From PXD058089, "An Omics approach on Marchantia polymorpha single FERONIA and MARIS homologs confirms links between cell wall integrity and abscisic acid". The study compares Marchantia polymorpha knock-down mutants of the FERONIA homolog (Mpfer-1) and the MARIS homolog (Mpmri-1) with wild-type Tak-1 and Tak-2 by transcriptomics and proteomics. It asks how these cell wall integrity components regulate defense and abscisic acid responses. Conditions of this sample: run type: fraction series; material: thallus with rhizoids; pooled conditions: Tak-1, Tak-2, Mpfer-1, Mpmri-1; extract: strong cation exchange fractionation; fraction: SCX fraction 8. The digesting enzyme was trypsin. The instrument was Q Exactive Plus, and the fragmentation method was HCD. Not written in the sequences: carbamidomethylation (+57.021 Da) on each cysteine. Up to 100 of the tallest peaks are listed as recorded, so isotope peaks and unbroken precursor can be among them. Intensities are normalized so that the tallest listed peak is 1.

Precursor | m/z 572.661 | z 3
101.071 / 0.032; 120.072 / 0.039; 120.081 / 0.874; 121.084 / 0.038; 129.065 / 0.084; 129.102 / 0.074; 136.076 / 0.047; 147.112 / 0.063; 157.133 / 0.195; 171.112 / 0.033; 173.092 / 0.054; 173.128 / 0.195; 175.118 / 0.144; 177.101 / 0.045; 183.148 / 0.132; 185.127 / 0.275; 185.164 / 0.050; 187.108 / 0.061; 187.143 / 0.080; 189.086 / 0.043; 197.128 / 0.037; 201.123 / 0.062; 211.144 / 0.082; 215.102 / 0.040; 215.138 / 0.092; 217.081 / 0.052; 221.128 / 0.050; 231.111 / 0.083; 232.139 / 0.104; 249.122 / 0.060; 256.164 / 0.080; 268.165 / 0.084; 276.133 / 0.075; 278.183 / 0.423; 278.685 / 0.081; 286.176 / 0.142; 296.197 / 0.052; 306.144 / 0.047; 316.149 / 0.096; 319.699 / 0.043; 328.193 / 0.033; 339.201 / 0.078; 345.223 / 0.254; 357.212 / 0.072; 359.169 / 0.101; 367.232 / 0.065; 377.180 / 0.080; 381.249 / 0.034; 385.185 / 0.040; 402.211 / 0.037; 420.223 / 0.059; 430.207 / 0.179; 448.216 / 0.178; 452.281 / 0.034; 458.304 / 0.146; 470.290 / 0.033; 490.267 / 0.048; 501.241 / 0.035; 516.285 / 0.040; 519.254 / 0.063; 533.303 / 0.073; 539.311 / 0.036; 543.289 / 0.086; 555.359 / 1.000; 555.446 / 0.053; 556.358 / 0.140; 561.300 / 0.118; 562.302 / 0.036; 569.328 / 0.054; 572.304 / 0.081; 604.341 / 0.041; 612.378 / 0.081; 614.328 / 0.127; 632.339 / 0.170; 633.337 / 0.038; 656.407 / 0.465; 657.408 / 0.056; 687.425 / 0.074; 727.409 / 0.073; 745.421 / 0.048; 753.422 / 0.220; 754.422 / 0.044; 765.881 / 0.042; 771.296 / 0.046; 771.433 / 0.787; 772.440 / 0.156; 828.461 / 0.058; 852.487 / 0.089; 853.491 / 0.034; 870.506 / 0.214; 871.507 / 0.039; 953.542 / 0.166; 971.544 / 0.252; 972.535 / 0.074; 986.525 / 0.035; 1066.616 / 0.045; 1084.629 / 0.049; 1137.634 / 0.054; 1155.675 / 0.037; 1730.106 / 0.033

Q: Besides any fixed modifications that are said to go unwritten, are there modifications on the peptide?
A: No reportable modification.

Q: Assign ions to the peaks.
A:
  101.071 a2
  120.081 Imm-F
  121.084 Imm-F 13C
  129.065 b2
  157.133 internal-AI-CO
  171.112 internal-LG
  173.092 internal-TA
  173.128 internal-TV-CO
  175.118 y1
  183.148 internal-PI-CO
  185.127 internal-AI
  187.108 internal-VD-CO
  187.143 internal-LT-CO
  189.086 internal-DT-CO
  197.128 internal-LT-H2O
  201.123 internal-TV
  211.144 internal-PI
  215.102 internal-VD
  215.138 internal-LT
  217.081 internal-DT
  221.128 internal-FT-CO
  231.111 internal-FT-H2O
  232.139 y2
  249.122 internal-FT
  256.164 internal-AIA
  268.165 internal-TAI-H2O
  276.133 b3
  278.183 y5^2
  278.685 y5^2 13C
  286.176 internal-TAI
  306.144 internal-GFT
  316.149 internal-TVD
  319.699 y6-H2O^2
  328.193 y3-NH3
  345.223 y3
  357.212 internal-TAIA
  359.169 b4-H2O
  377.180 b4
  381.249 internal-PILG
  420.223 a5
  430.207 b5-H2O
  448.216 b5
  458.304 y4
  533.303 a6
  543.289 b6-H2O
  555.359 y5
  556.358 y5 13C
  561.300 b6
  562.302 b6 13C
  569.328 y11-H2O^2
  604.341 a7
  614.328 b7-H2O
  632.339 b7
  633.337 b7 13C
  656.407 y6
  657.408 y6 13C
  727.409 b8-H2O
  745.421 b8
  753.422 y7-H2O
  754.422 y7-H2O 13C
  771.433 y7
  772.440 y7 13C
  828.461 b9-H2O
  852.487 y8-H2O
  853.491 y8-H2O 13C
  870.506 y8
  871.507 y8 13C
  953.542 y9-H2O
  971.544 y9
  1066.616 y10-H2O
  1084.629 y10
  1155.675 y11

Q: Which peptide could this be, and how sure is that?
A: AGFTAIALTVDTPILGR (0.99)

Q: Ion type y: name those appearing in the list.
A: y1, y2, y3, y4, y5, y6, y7, y8, y9, y10 and y11.